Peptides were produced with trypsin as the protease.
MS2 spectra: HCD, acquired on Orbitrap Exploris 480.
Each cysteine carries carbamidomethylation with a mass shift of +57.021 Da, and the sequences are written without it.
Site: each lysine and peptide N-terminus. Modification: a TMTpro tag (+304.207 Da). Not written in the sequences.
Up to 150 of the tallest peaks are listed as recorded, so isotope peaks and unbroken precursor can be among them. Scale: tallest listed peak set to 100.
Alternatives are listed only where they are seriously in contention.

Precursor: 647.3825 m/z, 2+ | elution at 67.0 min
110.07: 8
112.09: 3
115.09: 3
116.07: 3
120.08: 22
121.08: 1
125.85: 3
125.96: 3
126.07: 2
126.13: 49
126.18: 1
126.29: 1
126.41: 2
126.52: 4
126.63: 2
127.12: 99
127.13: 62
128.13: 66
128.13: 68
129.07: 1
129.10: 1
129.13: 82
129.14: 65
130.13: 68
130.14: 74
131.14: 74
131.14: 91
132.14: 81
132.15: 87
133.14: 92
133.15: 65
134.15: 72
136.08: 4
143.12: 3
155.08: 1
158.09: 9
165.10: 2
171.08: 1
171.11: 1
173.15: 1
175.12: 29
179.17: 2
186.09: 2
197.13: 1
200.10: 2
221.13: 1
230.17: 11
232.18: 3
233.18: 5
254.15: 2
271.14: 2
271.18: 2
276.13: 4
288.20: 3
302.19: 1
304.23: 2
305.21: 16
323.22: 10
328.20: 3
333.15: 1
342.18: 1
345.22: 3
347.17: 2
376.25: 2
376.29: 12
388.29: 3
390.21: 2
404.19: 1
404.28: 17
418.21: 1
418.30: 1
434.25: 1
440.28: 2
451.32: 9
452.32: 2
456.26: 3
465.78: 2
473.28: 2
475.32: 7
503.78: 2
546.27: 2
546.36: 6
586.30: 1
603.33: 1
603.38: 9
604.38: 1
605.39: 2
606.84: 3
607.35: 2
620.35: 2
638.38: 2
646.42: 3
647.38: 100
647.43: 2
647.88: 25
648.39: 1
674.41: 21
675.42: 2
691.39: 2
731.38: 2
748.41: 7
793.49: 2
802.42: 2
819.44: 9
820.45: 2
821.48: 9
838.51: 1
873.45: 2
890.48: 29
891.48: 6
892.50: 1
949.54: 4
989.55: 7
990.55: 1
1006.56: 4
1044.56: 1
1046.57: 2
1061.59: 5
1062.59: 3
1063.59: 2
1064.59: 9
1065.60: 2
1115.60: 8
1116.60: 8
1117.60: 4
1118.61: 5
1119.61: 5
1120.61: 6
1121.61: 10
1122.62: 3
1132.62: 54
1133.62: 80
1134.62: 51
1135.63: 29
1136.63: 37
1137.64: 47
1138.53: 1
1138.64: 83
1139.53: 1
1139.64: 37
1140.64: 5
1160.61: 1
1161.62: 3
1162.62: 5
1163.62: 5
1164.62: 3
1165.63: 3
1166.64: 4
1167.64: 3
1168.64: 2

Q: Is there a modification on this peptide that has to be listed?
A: No, none to report.

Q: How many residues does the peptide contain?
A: Number of residues: 10.

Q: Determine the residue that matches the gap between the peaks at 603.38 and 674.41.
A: The match is alanine (A): gap 71.03, residue mass 71.04.

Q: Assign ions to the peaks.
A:
112.09 immonium R-NH3
120.08 immonium F
121.08 immonium F isotope
126.13 reporter
127.12 reporter
127.13 reporter
128.13 reporter
128.13 reporter
129.13 reporter
129.14 reporter
130.13 reporter
130.14 reporter
131.14 reporter
131.14 reporter
132.14 reporter
132.15 reporter
133.14 reporter
133.15 reporter
134.15 reporter
158.09 y1-NH3
175.12 y1
200.10 int AAG
271.14 int AAGA
271.18 y2-NH3
276.13 int GAF
288.20 y2
305.21 cleaved tag
328.20 y3-NH3
333.15 int FQG
345.22 y3
347.17 int AFQ
376.29 a1
404.19 int GAFQ
404.28 b1
456.26 y4-NH3
473.28 y4
475.32 b2
546.36 b3
603.33 y5-NH3
603.38 b4
604.38 b4 isotope
620.35 y5
638.38 parent-H2O^2+
646.42 a5
647.38 parent^2+
647.88 parent^2+ isotope
648.39 parent^2+ 2nd isotope
674.41 b5
675.42 b5 isotope
691.39 y6
731.38 y7-NH3
748.41 y7
793.49 a6
802.42 y8-NH3
819.44 y8
820.45 y8 isotope
821.48 b6
873.45 y9-NH3
890.48 y9
891.48 y9 isotope
949.54 b7
1006.56 b8

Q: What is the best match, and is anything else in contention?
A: VAAGAFQGLR
Probability: 0.99

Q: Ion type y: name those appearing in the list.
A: y1, y2, y3, y4, y5, y6, y7, y8 and y9.

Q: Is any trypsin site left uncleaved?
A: None were missed.